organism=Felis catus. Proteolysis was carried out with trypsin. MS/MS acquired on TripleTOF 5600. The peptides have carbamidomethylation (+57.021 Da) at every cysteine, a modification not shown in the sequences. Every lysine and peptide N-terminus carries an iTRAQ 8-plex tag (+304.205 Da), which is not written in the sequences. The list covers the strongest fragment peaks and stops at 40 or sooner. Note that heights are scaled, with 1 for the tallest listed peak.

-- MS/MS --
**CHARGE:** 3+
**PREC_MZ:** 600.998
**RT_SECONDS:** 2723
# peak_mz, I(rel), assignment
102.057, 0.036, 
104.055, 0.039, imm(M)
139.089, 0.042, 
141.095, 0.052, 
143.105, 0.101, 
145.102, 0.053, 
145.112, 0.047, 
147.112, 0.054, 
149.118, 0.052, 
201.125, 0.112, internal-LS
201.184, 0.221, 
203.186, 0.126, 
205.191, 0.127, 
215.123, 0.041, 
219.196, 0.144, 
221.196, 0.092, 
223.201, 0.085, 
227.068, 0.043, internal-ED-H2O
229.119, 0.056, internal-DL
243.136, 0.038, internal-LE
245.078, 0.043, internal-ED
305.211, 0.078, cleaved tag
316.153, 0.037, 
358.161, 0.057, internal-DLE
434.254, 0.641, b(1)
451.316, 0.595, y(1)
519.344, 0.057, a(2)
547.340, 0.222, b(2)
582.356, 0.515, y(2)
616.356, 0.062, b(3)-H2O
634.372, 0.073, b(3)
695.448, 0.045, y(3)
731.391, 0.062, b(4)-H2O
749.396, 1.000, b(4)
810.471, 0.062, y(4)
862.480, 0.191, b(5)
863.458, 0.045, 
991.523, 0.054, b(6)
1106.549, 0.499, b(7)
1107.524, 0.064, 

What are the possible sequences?
ELSDLEDLMK, probability 99%

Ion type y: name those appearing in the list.
y1, y2, y3 and y4.

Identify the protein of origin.
VOC domain-containing protein (CALB2, A0ABI8ANG1), residues 217 to 226.

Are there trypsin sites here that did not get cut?
Missed sites: 0.

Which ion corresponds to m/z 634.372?
The annotation at m/z 634.372 is b(3), which stands for the first 3 residues (ELS), charge 1+.